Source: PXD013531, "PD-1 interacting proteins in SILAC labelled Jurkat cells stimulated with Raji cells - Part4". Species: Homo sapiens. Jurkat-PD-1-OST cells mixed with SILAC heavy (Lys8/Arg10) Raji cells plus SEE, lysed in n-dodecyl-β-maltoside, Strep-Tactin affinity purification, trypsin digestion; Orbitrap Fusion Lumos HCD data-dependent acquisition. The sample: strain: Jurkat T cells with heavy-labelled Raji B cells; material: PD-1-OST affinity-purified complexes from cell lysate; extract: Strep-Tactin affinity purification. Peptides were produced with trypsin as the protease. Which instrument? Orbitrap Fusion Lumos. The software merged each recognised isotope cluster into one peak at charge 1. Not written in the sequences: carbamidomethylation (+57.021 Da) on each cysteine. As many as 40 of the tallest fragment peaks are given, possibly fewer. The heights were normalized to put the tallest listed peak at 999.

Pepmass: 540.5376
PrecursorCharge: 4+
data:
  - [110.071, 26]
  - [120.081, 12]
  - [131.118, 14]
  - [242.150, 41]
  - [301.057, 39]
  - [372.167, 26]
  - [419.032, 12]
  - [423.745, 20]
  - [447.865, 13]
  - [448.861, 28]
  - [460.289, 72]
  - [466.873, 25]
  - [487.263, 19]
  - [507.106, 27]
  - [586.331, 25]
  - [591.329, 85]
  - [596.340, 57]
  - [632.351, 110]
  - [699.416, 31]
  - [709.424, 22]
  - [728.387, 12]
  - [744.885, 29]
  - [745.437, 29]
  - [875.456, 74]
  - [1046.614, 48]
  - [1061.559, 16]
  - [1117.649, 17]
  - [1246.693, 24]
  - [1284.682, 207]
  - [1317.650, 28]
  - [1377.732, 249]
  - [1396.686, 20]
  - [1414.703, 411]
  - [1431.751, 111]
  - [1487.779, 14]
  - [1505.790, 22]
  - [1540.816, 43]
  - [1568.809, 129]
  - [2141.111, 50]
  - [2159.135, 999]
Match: FRVTQLPNGRDFHMSVVR - fairly confident
Mods: none
Elemental formula: C95H151N31O25S
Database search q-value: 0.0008
Source protein: Programmed cell death protein 1 (PDCD1, Q15116)
Observed mass: 2158.121 Da
Order not fixed by the main ion series: F1-Q5, N8-D11, S15-R18
Peak assignments: 110.071 = immonium H, 120.081 = immonium F, 242.150 = internal QL, 460.289 = y4, 487.263 = b4-NH3, 591.329 = y5, 632.351 = b5, 728.387 = y6, 745.437 = b6, 875.456 = y7, 1284.682 = b11, 1317.650 = y11, 1396.686 = y12-H2O, 1414.703 = y12, 1431.751 = b12, 1540.816 = a13, 1568.809 = b13, 2159.135 = prec